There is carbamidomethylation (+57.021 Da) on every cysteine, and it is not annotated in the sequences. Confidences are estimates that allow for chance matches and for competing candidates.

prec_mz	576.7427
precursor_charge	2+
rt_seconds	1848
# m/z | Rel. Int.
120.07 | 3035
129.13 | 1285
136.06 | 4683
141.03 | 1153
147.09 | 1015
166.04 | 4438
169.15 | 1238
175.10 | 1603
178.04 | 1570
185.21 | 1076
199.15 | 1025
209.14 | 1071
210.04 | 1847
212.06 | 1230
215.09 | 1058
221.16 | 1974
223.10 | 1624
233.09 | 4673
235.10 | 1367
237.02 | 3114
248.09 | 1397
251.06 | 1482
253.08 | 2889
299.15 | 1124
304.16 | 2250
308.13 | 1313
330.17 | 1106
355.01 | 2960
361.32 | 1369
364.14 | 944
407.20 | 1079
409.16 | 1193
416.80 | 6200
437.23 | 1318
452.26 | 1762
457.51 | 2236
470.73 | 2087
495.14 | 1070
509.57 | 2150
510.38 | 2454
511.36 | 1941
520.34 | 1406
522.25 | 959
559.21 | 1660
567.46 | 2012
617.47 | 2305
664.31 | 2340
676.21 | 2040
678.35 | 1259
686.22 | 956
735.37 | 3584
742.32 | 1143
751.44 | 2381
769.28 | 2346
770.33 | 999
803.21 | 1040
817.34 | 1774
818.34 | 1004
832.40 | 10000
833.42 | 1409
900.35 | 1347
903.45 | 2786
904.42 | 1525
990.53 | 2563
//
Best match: VHAVDSCMSF (confident, 99%)
Modifications: only the fixed ones; Formula: C48H73N13O16S2; Theoretical neutral mass: 1151.4740 Da; Error: -2.7 ppm; Backbone bonds with an ion: 7 of 9; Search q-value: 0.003; Species: Homo sapiens; Stretches of unproven order: V1-H2, S6-C7
Fragment ions: 166.04 = y1 | 253.08 = y2 | 237.02 = b2 | 308.13 = b3 | 407.20 = b4 | 522.25 = b5 | 769.28 = b7 | 900.35 = b8 | 235.10 = y2-H2O | 209.14 = a2 | 120.07 = immonium F | 770.33 = b7 isotope

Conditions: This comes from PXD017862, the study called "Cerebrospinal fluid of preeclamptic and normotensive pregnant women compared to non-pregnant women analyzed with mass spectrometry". Organism(s): Homo sapiens. The sample: material: cerebrospinal fluid. The sample was digested using trypsin. Acquisition: HCD on Orbitrap Fusion Lumos. Fragment tolerance: 0.5 m/z.